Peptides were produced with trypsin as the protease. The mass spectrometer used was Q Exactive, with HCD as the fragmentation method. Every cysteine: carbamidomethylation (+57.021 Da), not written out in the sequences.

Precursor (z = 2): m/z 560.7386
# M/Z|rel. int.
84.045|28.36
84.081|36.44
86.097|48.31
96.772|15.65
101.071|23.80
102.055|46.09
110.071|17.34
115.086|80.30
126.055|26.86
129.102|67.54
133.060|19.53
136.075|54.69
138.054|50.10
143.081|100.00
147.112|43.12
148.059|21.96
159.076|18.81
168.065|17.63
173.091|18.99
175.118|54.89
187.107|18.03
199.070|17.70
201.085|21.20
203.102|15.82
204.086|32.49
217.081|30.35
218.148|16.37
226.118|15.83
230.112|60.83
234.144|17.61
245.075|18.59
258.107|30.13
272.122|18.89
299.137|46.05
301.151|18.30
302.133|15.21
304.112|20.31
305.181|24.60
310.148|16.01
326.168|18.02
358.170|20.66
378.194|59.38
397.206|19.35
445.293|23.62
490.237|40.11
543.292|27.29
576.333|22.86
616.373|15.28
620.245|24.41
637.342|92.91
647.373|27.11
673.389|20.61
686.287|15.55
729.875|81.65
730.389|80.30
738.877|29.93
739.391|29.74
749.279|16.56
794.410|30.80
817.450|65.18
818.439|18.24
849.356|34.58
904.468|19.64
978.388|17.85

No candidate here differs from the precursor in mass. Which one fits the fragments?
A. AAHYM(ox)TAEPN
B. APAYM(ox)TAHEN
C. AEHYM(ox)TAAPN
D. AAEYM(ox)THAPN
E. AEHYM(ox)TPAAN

Candidate D. Matches (b and y ions) = 4 for A, 1 for B, 5 for C, 8 for D and 3 for E.

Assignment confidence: very high
Peak labels: 84.045: imm(E-H2O), 102.055: imm(E), 110.071: imm(H), 115.086: a2, 133.060: y1, 136.075: imm(Y), 143.081: b2, 230.112: y2, 272.122: b3, 301.151: y3, 310.148: internal THA, 686.287: y6, 849.356: y7, 978.388: y8